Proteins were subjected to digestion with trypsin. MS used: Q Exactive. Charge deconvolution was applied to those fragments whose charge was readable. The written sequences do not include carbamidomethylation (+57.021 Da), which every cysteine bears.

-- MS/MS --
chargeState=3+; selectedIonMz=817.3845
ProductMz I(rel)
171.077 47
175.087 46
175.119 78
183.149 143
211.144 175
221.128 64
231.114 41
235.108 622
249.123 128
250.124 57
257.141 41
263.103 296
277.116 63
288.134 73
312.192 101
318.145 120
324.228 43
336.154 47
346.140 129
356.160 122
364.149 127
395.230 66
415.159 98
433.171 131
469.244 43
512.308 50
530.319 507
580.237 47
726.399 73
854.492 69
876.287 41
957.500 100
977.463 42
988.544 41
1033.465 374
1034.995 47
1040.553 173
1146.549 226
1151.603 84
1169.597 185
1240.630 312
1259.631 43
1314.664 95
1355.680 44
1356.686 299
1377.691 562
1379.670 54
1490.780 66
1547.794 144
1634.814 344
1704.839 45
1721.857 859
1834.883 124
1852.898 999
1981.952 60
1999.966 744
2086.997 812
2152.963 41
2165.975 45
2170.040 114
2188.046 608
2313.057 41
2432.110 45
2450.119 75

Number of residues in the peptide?
Its length is 21 residues.

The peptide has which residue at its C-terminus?
Arginine [R].

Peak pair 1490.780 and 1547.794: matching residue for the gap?
The match is glycine (G): gap 57.014, residue mass 57.021.

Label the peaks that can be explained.
y1 +R 175.119 | y5 726.399 | y6 +K 854.492 | y8 +GE 1040.553 | y9 +E 1169.597 | y10 +A 1240.630 | y11 +H 1377.691 | y12 +I 1490.780 | y13 +G 1547.794 | y14 +S 1634.814 | y15 +S 1721.857 | y16 +M 1852.898 | y17 +F 1999.966 | y18 +S 2086.997 | y19 +T 2188.046 | b2 +DF 263.103 | b3 +T 364.149 | y15-NH3 1704.839 | y16-H2O 1834.883 | y17-H2O 1981.952 | y18-H2O^2 1034.995 | y19-H2O 2170.040 | b3-H2O 346.140 | b4-H2O 433.171 | b5-H2O 580.237 | a2 235.108 | a3 336.154 | internal FT-CO 221.128 | internal FT-H2O 231.114 | internal FT 249.123

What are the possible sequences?
DFTSFMSSGIHAEGEKYQFLR
Confidence: 99%
Runners-up: nothing close

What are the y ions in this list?
y1, y5, y6, y8, y9, y10, y11, y12, y13, y14, y15, y16, y17, y18 and y19.